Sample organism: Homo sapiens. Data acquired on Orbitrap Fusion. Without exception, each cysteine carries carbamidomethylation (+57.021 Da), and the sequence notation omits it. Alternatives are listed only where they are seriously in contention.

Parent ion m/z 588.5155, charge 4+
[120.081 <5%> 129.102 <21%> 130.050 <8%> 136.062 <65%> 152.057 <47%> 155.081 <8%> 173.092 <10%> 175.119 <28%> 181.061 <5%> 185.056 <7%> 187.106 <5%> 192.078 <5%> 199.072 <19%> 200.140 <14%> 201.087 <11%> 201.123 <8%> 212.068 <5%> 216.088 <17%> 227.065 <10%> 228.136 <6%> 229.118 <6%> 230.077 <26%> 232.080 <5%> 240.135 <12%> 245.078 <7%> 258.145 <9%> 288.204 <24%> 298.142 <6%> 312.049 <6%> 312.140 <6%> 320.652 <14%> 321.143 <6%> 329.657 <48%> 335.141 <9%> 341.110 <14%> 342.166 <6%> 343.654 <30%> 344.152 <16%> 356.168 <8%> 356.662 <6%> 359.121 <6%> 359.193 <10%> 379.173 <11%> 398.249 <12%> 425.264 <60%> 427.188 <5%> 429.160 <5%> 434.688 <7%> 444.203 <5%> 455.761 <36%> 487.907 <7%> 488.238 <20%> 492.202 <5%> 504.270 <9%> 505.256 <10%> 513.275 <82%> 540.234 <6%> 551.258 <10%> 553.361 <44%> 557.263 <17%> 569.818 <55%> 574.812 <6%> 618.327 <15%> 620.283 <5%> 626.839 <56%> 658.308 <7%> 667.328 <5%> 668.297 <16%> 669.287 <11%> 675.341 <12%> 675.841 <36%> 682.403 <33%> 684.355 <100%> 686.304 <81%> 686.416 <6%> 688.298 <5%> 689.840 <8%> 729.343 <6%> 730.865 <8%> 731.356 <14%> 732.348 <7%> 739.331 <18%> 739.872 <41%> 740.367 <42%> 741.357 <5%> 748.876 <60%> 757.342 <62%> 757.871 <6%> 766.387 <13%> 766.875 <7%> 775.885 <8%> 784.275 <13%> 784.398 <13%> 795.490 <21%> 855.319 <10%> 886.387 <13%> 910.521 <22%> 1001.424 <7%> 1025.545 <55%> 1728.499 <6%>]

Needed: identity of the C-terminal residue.
Arginine (R)

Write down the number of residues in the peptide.
19 residues long.

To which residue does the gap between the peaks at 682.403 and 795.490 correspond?
The separation is 113.087, consistent with leucine or isoleucine (L/I) at residue mass 113.084.

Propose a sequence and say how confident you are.
KETES(ph)EAEDNLDDLEKHLR [95%]

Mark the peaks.
173.09,int. EA-CO
175.12,y_1
201.09,int. EA
201.12,int. LD-CO
227.07,int. ED-H2O
228.14,y_5^3
229.12,int. LD
230.08,int. DN
240.14,b_2-H2O
245.08,int. ED
258.15,b_2
288.20,y_2
341.11,int. EDN-H2O
342.17,b_3-NH3
343.65,b_6-H3PO4^2
344.15,int. LDD
359.12,int. EDN
359.19,b_3
379.17,b_7-H3PO4^2
398.25,y_6^2
425.26,y_3
455.76,y_7^2
488.24,b_4
504.27,y_8-H2O^2
513.28,y_8^2
553.36,y_4
557.26,b_5-H3PO4
569.82,y_9^2
618.33,y_10-NH3^2
626.84,y_10^2
675.34,y_11-H2O^2
675.84,y_11-NH3^2
682.40,y_5
684.36,y_11^2
686.30,b_6-H3PO4
739.87,y_12-H2O^2
740.37,y_12-NH3^2
748.88,y_12^2
757.34,b_7-H3PO4
775.89,y_13-NH3^2
784.28,b_6
784.40,y_13^2
795.49,y_6
855.32,b_7
886.39,b_8-H3PO4
910.52,y_7
1001.42,b_9-H3PO4
1025.55,y_8

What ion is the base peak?
Peak at m/z 684.355, assigned y_11^2: the last 11 residues (DNLDDLEKHLR), charge 2+.

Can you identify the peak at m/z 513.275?
m/z 513.275 = y_8^2; the last 8 residues (DDLEKHLR), charge 2+.

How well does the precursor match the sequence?
theoretical_mz=588.5154; error=+0.1 ppm.

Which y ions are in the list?
y1, y2, y3, y4, y5, y6, y7, y8, y9, y10, y11, y12 and y13.